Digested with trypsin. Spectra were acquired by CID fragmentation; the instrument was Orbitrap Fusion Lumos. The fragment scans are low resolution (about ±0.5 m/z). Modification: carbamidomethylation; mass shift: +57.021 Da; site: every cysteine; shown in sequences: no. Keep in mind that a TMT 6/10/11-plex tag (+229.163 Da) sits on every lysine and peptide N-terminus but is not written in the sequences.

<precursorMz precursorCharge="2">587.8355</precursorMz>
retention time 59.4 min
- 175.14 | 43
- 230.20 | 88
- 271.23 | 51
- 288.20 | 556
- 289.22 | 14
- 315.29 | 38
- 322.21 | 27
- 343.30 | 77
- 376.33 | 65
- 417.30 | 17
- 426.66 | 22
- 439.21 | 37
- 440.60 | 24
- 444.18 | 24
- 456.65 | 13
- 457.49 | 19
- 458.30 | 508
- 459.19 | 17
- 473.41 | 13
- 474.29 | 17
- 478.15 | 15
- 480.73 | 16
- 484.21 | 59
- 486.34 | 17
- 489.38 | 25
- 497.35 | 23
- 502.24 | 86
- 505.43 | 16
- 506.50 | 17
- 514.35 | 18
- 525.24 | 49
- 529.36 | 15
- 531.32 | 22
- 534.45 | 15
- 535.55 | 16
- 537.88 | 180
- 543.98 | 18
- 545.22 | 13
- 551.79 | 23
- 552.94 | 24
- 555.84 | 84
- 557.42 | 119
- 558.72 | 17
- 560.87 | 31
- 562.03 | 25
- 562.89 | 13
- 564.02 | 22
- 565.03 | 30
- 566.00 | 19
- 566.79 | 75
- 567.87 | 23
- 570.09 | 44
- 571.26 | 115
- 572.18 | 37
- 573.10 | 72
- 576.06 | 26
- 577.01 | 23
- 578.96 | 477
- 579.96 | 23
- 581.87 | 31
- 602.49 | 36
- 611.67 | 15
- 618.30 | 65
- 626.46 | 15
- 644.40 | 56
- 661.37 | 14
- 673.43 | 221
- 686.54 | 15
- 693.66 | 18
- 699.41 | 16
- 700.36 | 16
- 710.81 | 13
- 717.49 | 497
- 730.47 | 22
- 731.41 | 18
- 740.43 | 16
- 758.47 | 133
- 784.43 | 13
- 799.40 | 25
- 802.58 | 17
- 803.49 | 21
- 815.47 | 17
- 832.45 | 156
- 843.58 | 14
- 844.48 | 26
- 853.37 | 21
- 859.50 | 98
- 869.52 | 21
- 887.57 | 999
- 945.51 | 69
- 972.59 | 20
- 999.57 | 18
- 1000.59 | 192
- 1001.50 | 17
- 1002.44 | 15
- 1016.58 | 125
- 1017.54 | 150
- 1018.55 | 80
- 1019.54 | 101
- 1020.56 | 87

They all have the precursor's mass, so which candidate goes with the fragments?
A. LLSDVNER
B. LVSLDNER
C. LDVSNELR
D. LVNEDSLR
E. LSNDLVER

Answer C: LDVSNELR.

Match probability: 0.99
Peak identities:
- 175.14: y1
- 288.20: y2
- 531.32: y4
- 618.30: y5
- 717.49: y6
- 832.45: y7
- 343.30: b1
- 458.30: b2
- 557.42: b3
- 644.40: b4
- 758.47: b5
- 887.57: b6
- 1000.59: b7
- 271.23: y2-NH3
- 869.52: b6-H2O
- 315.29: a1
- 730.47: a5
- 859.50: a6
- 578.96: prec-H2O++
- 459.19: b2 isotope
- 1001.50: b7 isotope